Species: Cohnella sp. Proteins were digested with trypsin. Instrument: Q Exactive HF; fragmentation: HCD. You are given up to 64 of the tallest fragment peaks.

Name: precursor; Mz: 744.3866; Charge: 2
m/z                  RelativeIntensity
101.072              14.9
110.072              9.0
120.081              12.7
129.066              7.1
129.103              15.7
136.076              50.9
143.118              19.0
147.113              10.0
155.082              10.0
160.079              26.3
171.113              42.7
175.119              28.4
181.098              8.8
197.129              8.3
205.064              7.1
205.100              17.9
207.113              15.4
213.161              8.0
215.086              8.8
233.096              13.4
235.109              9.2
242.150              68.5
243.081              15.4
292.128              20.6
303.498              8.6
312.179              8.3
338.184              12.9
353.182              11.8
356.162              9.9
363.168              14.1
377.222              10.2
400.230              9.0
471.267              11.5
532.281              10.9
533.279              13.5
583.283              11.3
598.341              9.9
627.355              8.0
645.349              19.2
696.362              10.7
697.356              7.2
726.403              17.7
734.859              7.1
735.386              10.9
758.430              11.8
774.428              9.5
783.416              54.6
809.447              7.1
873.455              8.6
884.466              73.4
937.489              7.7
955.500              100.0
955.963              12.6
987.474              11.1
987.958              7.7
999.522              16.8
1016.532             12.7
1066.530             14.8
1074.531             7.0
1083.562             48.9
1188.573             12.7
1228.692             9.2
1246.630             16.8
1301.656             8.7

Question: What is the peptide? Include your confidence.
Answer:
1. GLAYQATGGAFIYR | highly likely
2. ALGYQATGGAFIYR | less likely
More than one sequence is compatible with the scan.

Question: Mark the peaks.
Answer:
- 101.072: imm. Q
- 120.081: imm. F
- 129.066: internal GA
- 136.076: imm. Y
- 143.118: a2+
- 171.113: b2+
- 175.119: y1+
- 207.113: internal AY-CO
- 235.109: internal AY
- 242.150: b3+
- 292.128: internal YQ
- 338.184: y2+
- 363.168: internal AYQ
- 533.279: b5+
- 598.341: y4+
- 726.403: y6+
- 735.386: parent-H2O++
- 783.416: y7+
- 884.466: y8+
- 937.489: y9-H2O+
- 955.500: y9+
- 1066.530: y10-NH3+
- 1083.562: y10+
- 1246.630: y11+